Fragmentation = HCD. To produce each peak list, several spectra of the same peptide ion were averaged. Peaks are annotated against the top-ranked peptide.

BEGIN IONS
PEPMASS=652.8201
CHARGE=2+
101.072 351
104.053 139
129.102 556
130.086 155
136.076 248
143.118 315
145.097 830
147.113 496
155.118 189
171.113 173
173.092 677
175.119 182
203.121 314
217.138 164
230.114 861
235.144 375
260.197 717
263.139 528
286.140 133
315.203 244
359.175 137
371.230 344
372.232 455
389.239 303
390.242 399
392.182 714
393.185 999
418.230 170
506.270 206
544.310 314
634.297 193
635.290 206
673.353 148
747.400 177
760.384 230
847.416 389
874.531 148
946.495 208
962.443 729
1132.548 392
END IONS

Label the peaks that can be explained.
129.102  y1-H2O
130.086  y1-NH3
143.118  int GL-CO
145.097  a2
147.113  y1
171.113  int GL
173.092  b2
230.114  b3
286.140  int GLD
544.310  y6
673.353  y7
760.384  y8
847.416  y9
962.443  y10
1132.548  y12

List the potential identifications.
TAGLDSSQ(+0.98)GPTAAK (0.99)

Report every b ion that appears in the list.
b2 and b3.